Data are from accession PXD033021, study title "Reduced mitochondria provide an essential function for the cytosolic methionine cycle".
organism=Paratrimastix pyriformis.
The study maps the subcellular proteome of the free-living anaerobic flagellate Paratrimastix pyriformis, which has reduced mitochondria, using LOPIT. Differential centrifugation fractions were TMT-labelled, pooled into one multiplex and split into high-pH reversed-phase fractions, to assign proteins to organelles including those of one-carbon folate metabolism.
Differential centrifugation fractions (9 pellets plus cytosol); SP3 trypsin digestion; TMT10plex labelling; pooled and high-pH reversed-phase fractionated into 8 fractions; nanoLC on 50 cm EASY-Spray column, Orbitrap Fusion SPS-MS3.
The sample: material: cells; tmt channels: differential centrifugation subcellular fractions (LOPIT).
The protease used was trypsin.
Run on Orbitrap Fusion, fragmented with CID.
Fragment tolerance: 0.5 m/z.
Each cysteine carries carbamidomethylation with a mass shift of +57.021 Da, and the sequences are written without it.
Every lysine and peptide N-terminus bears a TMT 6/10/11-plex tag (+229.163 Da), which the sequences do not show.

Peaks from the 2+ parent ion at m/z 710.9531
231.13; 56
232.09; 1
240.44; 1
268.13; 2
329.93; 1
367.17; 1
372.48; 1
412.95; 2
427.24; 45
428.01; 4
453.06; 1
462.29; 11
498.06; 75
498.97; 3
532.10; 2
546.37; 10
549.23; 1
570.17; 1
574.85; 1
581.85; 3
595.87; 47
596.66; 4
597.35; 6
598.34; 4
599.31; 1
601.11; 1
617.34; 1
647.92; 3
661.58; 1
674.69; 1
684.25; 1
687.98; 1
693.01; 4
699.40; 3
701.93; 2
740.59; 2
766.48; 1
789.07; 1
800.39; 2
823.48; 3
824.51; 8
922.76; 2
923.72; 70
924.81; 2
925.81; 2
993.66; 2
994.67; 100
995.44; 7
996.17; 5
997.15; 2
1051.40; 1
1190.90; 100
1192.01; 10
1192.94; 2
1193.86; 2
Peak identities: {"y2": 231.13, "y4": 427.24, "y6": 597.35, "y8": 823.48, "b6": 824.51, "b7": 923.72, "b8": 994.67, "b10": 1190.90, "b7 isotope": 924.81, "b10 isotope": 1192.01}
Best match: AALLLLVAPVPD
Certainty: 0.99
Formula: C65[13C]4H118N13[15N]O17
Calculated mass: 1419.8904 Da
Matched intensity: 63%
Measured neutral mass: 1419.892 Da
Residues the ladder does not order: A1-L4, P9-V10, P11-D12